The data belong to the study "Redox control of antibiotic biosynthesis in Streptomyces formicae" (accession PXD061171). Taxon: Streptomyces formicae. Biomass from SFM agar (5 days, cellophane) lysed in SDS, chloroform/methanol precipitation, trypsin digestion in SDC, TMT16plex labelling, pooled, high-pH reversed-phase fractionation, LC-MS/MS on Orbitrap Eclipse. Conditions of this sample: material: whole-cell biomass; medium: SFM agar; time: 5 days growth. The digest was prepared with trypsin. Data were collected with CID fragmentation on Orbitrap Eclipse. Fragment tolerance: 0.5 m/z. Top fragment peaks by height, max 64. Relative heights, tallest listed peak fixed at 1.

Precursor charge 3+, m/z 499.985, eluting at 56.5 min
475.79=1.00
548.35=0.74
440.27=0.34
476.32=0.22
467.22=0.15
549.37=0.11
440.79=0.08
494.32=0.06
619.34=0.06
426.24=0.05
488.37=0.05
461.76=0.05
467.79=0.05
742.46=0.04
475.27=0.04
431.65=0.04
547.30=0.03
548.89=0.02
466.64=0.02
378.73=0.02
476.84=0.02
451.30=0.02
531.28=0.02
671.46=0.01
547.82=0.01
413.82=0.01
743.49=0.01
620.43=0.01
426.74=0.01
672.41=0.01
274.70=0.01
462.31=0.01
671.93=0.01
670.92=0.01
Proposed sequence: [TMTpro]-LLPNHAPK[TMTpro]
Estimated confidence: 99%
Mods: a TMTpro tag on the N-terminus and a TMTpro tag on K8
Elemental formula: C57[13C]14H118N14[15N]4O16
Intensity explained: 71%
Cleavages seen: 4 of 7
Explained peaks:
475.79=1.00 = b6++
548.35=0.74 = y2
440.27=0.34 = b5++
476.32=0.22 = ?
467.22=0.15 = b6-NH3++ or b6-H2O++
549.37=0.11 = ?
440.79=0.08 = ?
494.32=0.06 = ?
619.34=0.06 = y3
426.24=0.05 = ?
488.37=0.05 = ?
461.76=0.05 = ?
467.79=0.05 = ?
742.46=0.04 = b4
475.27=0.04 = ?
431.65=0.04 = ?
547.30=0.03 = ?
548.89=0.02 = ?
466.64=0.02 = ?
378.73=0.02 = y4++
476.84=0.02 = ?
451.30=0.02 = y1
531.28=0.02 = ?
671.46=0.01 = ?
547.82=0.01 = ?
413.82=0.01 = ?
743.49=0.01 = b4 iso1
620.43=0.01 = y3 iso1
426.74=0.01 = ?
672.41=0.01 = ?
274.70=0.01 = ?
462.31=0.01 = ?
671.93=0.01 = ?
670.92=0.01 = ?